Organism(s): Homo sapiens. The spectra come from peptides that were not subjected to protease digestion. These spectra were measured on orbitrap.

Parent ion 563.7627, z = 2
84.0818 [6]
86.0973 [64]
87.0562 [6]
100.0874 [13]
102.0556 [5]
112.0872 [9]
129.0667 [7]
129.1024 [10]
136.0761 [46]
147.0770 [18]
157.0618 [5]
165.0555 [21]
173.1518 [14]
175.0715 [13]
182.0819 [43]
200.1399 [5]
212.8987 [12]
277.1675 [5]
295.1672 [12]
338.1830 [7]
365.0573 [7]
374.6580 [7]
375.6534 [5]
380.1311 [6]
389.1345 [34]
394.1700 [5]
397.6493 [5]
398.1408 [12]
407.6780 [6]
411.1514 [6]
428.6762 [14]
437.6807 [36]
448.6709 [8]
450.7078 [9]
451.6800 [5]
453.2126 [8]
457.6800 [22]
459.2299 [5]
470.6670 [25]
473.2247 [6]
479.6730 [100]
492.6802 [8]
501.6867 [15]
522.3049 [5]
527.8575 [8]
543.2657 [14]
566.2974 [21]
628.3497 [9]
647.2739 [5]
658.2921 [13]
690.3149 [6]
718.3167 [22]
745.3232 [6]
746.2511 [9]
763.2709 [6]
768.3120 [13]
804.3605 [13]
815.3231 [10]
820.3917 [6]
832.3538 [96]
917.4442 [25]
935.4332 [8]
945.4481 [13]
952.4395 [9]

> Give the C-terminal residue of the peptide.
Tyrosine, written Y.

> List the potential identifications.
SSDSRNANLY, probability 99%

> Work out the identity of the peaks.
832.3538 -> b8, 86.0973 -> immonium L/I, 136.0761 -> immonium Y, 182.0819 -> y1, 917.4442 -> a9, 718.3167 -> b7, 147.0770 -> a2, 945.4481 -> b9, 175.0715 -> b2, 804.3605 -> a8, 295.1672 -> y2, 815.3231 -> b8-NH3, 952.4395 -> y8, 112.0872 -> immonium R-NH3, 935.4332 -> y8-NH3, 690.3149 -> a7, 820.3917 -> y7-NH3, 407.6780 -> b8-H2O++, 87.0562 -> immonium N, 473.2247 -> b9++, 157.0618 -> b2-H2O, 647.2739 -> b6